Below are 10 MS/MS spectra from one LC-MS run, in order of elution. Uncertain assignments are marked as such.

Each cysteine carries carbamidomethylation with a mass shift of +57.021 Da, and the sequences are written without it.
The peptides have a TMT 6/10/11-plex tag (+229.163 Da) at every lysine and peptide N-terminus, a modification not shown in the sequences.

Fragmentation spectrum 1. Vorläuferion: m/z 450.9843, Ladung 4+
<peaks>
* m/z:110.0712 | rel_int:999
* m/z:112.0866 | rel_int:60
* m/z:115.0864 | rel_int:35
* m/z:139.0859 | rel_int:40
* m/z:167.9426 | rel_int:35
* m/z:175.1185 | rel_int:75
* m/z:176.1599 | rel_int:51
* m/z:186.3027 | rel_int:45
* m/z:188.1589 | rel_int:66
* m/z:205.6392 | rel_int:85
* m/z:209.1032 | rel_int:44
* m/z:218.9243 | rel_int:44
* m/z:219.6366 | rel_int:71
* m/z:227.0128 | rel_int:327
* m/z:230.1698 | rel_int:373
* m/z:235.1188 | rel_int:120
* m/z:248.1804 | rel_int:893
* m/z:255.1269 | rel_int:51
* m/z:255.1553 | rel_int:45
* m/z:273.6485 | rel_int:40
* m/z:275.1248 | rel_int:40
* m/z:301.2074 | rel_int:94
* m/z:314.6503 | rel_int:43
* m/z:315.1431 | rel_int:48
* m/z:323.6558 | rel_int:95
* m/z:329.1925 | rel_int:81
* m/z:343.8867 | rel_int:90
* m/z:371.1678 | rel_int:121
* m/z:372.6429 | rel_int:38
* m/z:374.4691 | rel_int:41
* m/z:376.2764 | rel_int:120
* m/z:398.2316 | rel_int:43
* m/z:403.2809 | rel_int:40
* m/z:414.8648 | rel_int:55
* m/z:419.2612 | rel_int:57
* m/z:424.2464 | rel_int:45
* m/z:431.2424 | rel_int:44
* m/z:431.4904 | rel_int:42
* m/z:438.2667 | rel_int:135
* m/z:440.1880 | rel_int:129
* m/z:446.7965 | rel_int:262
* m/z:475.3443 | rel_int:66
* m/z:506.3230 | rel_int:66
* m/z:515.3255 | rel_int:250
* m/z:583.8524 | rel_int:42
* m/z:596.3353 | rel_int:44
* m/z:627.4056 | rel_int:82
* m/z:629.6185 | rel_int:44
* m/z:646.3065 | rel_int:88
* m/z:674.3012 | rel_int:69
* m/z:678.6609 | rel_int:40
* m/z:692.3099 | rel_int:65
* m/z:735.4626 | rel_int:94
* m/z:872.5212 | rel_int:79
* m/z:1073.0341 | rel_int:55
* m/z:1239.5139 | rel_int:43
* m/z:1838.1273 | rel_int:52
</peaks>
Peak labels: none
Proposed sequence: unknown

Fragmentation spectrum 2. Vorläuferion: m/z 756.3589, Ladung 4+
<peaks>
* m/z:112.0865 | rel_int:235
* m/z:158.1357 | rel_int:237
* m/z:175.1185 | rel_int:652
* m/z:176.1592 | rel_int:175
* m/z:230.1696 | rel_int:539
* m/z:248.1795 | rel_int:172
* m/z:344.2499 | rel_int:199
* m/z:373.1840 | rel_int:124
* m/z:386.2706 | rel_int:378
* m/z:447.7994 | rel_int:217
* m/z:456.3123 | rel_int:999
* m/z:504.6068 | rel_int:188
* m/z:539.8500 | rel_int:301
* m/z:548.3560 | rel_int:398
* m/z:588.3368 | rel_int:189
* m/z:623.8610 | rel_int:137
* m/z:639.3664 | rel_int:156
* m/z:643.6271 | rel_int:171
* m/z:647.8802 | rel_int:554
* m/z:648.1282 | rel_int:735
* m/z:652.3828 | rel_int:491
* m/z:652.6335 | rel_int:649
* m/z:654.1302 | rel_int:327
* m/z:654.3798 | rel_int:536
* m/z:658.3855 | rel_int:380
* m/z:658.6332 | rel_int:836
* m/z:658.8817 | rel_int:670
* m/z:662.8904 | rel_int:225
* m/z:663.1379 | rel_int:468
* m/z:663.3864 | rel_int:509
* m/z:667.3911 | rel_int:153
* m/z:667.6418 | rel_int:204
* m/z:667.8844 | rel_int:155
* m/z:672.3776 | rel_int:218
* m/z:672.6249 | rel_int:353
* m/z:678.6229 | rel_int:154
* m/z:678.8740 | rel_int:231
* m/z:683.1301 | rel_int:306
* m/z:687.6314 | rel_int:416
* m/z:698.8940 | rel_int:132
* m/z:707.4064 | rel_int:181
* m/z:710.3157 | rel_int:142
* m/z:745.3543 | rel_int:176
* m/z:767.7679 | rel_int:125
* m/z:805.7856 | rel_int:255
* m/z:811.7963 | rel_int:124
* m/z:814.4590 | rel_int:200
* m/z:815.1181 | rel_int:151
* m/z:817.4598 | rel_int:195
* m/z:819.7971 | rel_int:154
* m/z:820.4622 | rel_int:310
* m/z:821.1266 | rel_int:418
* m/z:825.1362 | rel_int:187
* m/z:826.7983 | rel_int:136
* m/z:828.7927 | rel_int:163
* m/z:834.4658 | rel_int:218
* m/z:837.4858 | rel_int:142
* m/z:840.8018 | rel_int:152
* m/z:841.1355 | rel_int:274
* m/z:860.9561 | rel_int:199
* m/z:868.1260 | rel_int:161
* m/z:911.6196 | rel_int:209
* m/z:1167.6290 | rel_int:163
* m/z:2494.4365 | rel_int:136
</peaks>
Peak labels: none
Proposed sequence: not identified

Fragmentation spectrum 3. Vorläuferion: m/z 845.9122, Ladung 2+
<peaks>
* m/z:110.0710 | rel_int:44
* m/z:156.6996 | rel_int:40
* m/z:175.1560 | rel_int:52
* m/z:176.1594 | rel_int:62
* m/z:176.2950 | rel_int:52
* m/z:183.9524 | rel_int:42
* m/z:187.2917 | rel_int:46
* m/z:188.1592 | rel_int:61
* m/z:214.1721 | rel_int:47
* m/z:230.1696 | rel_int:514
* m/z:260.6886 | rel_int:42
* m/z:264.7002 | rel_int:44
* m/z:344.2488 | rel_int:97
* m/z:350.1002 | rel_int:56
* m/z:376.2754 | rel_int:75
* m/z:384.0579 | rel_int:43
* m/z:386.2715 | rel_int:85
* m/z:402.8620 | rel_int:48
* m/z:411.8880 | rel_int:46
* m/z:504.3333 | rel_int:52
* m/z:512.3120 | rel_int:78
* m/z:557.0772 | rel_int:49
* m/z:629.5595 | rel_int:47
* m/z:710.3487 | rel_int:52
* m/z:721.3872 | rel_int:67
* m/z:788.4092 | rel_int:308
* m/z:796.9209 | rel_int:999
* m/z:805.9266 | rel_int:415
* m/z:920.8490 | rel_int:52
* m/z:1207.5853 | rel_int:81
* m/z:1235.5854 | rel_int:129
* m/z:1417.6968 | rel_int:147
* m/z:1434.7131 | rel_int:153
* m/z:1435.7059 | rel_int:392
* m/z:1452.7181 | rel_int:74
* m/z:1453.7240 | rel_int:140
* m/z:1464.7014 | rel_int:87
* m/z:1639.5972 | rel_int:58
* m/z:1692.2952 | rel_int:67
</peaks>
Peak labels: none
Proposed sequence: no peptide assigned

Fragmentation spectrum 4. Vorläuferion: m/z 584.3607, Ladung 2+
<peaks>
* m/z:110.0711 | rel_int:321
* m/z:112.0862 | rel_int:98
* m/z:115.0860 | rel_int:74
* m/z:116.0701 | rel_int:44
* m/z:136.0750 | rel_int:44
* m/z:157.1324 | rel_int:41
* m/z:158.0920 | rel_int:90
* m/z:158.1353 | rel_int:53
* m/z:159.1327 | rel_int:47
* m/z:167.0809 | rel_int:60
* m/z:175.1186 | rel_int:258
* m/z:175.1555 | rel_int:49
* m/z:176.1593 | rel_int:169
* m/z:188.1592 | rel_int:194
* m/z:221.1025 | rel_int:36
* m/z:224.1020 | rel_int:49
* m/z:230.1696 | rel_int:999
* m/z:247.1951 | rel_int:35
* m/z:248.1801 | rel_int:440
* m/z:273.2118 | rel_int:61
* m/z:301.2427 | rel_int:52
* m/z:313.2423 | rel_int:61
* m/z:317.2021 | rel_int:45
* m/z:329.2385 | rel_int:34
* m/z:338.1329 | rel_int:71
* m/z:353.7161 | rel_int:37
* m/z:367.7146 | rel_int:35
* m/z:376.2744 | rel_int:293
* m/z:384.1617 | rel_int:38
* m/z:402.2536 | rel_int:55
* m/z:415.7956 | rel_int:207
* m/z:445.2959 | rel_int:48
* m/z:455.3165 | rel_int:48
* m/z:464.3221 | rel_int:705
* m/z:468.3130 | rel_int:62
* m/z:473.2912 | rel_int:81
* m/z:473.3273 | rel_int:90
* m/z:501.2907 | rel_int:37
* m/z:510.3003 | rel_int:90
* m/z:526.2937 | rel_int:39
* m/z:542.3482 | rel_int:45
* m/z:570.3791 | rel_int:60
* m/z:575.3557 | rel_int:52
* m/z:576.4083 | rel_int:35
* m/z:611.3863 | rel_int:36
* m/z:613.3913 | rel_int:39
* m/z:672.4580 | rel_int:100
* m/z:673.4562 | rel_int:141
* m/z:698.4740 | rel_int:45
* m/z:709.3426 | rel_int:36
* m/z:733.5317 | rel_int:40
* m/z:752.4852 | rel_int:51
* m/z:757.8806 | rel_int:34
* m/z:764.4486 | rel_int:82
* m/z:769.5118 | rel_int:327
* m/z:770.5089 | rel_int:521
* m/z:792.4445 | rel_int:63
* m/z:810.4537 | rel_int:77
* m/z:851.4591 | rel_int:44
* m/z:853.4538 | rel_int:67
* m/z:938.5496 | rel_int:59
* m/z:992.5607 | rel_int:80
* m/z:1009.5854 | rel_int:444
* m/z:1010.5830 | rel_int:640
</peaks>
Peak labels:
y1 +K	376.2744
y2 +P	473.3273
y3 +P	570.3791
b1 +S	317.2021
b3 +PS	501.2907
b6 +PPP	792.4445
y2-H2O	455.3165
a3	473.2912
a6	764.4486
precursor-H2O++	575.3557
cleaved tag	230.1696
Proposed sequence: SPSPPPK
How sure: tentative, 45%
Lower-ranked matches: anything else [tentative, 55%]

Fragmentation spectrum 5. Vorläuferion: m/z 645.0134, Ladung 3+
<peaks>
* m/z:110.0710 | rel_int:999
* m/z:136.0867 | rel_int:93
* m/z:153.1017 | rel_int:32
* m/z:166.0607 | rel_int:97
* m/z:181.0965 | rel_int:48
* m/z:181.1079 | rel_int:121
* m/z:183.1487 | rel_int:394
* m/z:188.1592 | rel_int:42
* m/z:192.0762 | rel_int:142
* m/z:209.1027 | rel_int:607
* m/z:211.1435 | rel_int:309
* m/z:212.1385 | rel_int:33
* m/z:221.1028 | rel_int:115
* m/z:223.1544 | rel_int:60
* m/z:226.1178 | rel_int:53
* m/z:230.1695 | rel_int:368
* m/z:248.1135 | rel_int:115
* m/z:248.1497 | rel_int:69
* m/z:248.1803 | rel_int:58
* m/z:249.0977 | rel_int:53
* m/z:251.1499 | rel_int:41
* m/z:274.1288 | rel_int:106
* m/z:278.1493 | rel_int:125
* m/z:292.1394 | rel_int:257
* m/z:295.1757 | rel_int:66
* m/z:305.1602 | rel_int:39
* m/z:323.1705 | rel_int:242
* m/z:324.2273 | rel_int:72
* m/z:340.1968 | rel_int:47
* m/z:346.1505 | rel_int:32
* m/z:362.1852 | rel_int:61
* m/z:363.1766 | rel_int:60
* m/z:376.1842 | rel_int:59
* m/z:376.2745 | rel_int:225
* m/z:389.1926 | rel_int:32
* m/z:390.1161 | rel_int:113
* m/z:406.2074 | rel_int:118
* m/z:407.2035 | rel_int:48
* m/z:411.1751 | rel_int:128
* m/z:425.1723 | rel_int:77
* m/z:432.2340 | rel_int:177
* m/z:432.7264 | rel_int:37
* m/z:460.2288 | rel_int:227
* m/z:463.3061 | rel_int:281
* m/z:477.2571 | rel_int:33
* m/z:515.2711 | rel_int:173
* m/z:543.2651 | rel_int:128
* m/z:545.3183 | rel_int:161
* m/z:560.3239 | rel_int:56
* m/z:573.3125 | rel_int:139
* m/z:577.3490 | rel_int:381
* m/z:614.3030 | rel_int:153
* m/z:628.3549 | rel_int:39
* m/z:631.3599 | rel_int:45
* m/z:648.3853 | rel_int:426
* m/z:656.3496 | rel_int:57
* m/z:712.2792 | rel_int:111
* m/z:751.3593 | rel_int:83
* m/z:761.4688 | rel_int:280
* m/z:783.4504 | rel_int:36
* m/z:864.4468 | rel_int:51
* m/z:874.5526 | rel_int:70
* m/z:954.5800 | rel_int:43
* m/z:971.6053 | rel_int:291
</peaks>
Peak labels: none
Proposed sequence: none found

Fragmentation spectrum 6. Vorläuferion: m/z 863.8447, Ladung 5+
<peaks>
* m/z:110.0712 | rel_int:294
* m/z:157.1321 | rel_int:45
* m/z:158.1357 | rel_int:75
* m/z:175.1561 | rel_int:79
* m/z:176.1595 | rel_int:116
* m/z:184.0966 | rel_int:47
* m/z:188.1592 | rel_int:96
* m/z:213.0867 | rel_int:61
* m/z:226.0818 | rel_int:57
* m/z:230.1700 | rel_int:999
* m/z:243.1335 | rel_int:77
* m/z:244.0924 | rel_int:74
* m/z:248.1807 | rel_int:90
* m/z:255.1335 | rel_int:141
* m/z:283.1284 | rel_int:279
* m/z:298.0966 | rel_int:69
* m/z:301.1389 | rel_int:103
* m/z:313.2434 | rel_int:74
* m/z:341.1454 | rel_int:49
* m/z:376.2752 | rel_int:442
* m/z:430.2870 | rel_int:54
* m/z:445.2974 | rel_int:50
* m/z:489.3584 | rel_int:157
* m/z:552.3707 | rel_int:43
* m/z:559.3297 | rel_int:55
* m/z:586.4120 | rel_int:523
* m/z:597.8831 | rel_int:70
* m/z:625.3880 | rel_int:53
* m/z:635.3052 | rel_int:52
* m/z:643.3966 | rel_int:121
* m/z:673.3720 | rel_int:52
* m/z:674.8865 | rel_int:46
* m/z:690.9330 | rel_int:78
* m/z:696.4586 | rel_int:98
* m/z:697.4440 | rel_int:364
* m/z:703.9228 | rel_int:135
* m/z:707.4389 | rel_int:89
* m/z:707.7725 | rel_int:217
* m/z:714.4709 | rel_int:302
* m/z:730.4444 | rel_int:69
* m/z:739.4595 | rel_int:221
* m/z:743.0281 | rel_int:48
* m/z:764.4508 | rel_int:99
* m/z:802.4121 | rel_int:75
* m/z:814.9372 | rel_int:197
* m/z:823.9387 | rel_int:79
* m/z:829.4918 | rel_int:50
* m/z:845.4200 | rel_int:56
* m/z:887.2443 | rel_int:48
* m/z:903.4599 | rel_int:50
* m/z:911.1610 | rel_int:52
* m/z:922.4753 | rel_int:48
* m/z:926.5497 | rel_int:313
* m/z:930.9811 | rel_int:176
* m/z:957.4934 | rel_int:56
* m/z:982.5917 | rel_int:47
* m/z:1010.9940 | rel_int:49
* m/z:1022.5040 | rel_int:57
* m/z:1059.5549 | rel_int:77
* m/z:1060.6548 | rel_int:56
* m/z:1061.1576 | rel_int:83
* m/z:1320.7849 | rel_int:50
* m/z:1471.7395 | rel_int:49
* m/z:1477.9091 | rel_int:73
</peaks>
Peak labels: none
Proposed sequence: no confident match

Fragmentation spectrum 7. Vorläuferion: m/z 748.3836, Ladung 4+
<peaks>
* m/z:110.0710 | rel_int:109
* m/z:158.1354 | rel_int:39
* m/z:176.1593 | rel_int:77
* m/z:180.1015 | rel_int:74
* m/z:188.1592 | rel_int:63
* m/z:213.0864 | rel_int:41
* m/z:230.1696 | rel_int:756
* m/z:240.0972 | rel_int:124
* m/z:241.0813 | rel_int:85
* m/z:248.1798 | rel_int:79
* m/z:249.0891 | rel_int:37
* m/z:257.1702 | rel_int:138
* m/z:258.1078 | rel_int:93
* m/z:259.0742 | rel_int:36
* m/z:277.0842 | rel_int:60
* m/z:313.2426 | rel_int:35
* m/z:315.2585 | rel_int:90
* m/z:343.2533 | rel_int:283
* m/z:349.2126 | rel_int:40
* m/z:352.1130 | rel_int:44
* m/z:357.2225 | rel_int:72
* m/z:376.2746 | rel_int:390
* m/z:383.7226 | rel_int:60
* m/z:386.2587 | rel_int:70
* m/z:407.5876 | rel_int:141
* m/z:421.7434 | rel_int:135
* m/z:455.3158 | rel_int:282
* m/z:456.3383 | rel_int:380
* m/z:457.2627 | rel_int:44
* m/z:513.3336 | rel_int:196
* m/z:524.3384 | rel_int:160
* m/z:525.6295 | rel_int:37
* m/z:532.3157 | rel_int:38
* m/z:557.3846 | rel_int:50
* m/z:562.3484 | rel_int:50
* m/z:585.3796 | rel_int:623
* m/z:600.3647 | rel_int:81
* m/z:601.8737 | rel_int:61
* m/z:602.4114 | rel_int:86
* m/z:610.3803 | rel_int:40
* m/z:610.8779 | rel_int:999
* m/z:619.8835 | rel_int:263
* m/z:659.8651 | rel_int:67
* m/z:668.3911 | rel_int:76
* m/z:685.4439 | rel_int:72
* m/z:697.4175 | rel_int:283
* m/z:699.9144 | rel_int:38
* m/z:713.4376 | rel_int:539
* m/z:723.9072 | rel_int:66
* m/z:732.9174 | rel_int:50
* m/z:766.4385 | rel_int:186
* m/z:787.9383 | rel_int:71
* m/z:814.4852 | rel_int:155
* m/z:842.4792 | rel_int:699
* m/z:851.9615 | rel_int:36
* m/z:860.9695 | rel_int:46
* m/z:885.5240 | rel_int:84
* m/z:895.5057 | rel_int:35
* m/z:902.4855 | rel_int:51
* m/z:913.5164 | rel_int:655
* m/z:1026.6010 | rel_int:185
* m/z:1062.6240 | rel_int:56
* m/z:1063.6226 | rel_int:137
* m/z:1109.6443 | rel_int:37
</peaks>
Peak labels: none
Proposed sequence: not identified

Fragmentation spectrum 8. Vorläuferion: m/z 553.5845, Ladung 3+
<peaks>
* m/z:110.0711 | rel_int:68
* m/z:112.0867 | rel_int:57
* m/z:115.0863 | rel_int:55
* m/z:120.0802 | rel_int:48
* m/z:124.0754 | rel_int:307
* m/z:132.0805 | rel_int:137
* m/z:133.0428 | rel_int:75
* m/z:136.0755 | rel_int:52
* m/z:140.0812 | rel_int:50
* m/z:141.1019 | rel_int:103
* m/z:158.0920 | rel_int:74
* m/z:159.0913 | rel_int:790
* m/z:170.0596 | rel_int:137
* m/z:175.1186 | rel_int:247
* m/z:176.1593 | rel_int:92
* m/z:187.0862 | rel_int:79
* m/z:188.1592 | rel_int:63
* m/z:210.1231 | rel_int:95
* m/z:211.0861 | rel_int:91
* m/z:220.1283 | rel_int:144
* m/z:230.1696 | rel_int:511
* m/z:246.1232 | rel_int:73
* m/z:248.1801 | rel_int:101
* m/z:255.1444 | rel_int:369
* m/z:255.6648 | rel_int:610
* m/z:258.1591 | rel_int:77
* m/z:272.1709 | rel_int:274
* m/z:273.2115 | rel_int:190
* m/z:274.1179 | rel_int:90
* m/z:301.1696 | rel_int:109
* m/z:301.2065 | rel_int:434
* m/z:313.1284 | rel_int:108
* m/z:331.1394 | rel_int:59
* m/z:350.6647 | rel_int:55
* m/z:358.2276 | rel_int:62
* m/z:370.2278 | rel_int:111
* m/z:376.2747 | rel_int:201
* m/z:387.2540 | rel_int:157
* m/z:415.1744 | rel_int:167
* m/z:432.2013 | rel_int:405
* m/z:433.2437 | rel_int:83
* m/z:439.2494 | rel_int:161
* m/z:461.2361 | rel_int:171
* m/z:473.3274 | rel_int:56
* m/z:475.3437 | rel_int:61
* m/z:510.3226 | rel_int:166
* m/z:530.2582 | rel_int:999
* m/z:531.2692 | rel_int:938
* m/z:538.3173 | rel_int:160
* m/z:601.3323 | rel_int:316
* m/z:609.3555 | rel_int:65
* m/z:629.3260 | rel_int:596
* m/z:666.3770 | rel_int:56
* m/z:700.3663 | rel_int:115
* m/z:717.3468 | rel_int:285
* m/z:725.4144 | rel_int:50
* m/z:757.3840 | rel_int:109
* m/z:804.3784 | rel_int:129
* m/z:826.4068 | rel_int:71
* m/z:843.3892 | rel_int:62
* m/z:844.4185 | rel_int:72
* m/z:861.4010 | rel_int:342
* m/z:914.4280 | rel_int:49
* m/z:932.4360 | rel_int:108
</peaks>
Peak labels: none
Proposed sequence: unknown

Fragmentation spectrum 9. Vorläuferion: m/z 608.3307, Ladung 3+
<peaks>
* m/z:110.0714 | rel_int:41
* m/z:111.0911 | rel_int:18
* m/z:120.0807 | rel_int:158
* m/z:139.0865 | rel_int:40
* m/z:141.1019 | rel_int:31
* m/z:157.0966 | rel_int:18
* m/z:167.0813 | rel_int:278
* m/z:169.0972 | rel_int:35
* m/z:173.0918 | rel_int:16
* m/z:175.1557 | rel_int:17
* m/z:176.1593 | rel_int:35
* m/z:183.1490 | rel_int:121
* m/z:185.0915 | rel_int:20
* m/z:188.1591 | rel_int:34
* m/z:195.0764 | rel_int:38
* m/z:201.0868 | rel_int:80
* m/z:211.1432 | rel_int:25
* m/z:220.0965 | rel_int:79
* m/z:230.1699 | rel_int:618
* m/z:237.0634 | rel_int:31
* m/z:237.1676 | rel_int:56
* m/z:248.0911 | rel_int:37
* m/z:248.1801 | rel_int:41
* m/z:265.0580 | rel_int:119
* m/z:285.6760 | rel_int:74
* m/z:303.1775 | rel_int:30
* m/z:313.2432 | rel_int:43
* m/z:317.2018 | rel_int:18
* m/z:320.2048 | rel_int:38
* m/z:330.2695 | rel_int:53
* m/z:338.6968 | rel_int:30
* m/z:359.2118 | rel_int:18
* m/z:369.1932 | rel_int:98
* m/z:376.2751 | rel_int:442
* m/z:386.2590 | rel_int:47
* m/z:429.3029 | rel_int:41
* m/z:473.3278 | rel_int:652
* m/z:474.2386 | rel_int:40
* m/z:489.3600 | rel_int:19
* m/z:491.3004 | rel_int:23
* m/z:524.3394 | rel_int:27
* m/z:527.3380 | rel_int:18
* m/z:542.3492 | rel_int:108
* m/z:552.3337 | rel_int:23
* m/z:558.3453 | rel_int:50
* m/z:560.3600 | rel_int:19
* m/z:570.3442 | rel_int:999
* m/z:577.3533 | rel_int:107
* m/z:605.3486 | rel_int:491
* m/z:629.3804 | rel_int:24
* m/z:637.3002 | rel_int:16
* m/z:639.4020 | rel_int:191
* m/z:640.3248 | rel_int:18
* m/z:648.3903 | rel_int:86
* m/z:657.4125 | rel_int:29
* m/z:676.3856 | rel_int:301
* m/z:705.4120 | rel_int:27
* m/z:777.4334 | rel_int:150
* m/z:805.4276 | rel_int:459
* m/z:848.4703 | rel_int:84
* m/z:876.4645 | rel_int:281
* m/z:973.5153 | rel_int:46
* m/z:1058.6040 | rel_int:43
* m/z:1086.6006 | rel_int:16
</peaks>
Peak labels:
y1 +K	376.2751
y2 +P	473.3278
y2++	237.1676
y3 +S[Phospho]	640.3248
y4++ +P	369.1932
b8	1086.6006
y3-H3PO4	542.3492
y4-H3PO4	639.4020
y4-H3PO4++	320.2048
a8	1058.6040
cleaved tag	230.1699
Proposed sequence: LEVVTMPSPS[Phospho]PK
How sure: doubtful, 25%
Lower-ranked matches: anything else [leaning, 75%]

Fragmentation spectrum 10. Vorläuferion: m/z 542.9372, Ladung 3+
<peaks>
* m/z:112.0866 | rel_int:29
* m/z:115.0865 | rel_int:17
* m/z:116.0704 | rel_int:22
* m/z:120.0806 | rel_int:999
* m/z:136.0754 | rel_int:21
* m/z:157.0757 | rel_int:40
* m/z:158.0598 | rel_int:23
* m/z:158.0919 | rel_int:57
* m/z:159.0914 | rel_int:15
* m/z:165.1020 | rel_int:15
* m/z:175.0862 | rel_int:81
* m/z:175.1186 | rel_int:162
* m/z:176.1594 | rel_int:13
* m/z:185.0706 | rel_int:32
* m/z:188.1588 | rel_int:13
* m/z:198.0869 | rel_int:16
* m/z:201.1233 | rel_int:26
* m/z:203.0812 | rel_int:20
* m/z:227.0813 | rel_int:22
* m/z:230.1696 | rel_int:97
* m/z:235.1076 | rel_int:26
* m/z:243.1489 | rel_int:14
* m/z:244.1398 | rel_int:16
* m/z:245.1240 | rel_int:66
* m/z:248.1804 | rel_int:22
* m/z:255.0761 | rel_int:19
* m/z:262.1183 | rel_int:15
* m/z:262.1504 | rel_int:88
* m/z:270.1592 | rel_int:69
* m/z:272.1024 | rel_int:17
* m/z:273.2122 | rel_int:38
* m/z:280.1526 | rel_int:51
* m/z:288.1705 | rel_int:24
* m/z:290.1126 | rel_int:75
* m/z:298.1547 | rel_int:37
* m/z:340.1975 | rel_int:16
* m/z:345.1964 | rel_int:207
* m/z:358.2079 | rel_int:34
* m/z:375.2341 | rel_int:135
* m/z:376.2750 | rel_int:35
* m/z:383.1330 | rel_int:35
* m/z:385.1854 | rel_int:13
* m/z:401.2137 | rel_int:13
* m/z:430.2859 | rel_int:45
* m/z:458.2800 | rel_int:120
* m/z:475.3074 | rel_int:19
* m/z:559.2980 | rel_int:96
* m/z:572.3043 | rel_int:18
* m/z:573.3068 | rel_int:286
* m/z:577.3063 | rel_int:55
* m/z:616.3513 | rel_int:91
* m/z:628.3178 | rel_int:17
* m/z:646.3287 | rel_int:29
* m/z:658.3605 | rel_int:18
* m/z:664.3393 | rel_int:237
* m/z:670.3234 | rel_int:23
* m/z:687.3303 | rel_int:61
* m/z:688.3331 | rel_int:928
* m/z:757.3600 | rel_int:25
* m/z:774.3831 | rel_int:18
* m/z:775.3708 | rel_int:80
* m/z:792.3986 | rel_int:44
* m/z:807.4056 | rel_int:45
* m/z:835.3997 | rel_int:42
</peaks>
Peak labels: none
Proposed sequence: none found

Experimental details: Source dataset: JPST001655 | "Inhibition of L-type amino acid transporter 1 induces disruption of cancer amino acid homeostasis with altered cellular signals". Sample organism: Homo sapiens. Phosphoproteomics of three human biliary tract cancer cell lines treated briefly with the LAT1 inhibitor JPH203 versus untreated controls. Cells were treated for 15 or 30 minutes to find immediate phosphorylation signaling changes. Conditions of this sample: material: biliary tract cancer cells; strain: KKU-213; time: 30 min; extract: Fe(III)-IMAC phosphopeptide enrichment. Proteolysis: trypsin. Mass spectrometer: Q Exactive.